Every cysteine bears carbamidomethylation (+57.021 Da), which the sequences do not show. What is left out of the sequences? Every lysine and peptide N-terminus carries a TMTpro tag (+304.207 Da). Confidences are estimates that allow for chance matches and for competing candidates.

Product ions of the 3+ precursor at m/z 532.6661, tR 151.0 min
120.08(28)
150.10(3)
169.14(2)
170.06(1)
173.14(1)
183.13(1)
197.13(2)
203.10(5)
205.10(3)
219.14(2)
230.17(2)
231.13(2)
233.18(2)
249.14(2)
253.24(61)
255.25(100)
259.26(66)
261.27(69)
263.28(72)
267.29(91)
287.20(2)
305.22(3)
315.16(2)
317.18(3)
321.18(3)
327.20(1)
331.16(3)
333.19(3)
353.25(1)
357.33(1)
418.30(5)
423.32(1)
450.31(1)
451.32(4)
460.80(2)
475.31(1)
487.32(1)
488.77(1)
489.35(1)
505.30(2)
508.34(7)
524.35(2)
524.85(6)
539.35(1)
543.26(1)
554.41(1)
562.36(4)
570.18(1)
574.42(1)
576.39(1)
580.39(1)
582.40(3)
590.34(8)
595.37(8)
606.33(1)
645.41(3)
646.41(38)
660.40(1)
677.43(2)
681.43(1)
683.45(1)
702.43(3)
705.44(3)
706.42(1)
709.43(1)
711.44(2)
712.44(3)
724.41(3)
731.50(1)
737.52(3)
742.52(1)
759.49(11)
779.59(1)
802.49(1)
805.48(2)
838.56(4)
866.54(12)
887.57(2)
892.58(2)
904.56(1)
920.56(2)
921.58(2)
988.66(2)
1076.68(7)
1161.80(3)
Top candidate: ILDLIESGK
Probability: 90%
Modified residues: only the fixed ones
Error: -1.6 ppm
Bonds covered: 7 of 8
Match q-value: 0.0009
Order not shown by the fragments: L2-D3
Peak identities: 305.22 [intact tag], 418.30 [b1], 451.32 [y1], 508.34 [y2], 595.37 [y3], 646.41 [b3], 706.42 [y4-H2O], 724.41 [y4], 731.50 [a4], 759.49 [b4]

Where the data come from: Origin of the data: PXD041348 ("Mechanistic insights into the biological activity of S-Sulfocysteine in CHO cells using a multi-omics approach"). The sample was sourced from Cricetulus griseus. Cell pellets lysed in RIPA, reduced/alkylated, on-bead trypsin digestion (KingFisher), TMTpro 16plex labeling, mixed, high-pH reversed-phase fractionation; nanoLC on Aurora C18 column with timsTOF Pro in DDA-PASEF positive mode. Sample conditions: run type: fraction series; strain: CHO-K1 GS; material: cells; extract: tryptic peptides, high pH reversed-phase fraction; fraction: fraction 3. Proteins were proteolysed with trypsin. Mass spectrometer: timsTOF Pro.